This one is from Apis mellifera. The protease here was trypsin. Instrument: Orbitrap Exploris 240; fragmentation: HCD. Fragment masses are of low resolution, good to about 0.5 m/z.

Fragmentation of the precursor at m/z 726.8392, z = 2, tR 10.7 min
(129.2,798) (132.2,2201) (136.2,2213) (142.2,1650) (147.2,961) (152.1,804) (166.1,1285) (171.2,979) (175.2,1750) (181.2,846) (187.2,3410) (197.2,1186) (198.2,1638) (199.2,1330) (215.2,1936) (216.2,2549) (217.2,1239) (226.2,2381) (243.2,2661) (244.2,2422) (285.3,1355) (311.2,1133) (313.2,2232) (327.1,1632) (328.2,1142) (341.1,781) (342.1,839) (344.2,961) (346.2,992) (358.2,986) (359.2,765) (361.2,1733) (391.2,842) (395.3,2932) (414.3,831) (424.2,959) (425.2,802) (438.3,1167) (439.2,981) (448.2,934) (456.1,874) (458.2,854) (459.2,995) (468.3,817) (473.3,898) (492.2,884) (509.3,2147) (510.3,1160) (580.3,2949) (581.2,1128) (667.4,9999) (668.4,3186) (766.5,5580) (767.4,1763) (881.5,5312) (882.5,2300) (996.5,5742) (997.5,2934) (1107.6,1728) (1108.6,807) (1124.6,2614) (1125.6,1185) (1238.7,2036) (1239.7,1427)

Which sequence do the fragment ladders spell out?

The precursor at m/z 726.8392 with charge 2+ has a neutral mass of 1451.664 Da.

Start at 19.018 (water plus a proton) and follow the y series from the C-terminus:
y1 175.2: +156.2 = R
y3 395.3: +220.1 = a gap consistent with G + Y
y4 509.3: +114.0 = N
y5 580.3: +71.0 = A
y6 667.4: +87.1 = S
y7 766.5: +99.1 = V
y8 881.5: +115.0 = D
y9 996.5: +115.0 = D
y10 1124.6: +128.1 = K/Q
y11 1238.7: +114.1 = N
The last y ion falls 214.0 short of MH+, which corresponds to a gap consistent with D + V, or L/I + T

Combined: {214.0}N(K/Q)DDVSAN{220.1}R. These steps give only the mass of each gap.

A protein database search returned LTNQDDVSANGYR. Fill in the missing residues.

LT accounts for the 214.0 gap (calc. 214.132).
GY accounts for the 220.1 gap (calc. 220.085).
Its calculated mass is 1451.664 Da, and the precursor gives 1451.664.

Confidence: 99%
Peak annotations:
136.2 → Y immonium
175.2 → y1
187.2 → a2
197.2 → b2-H2O
215.2 → b2
311.2 → b3-H2O
395.3 → y3
509.3 → y4
580.3 → y5
581.2 → y5 M+1
667.4 → y6
668.4 → y6 M+1
766.5 → y7
767.4 → y7 M+1
881.5 → y8
882.5 → y8 M+1
996.5 → y9
997.5 → y9 M+1
1107.6 → y10-NH3
1108.6 → y10-NH3 M+1
1124.6 → y10
1125.6 → y10 M+1
1238.7 → y11
1239.7 → y11 M+1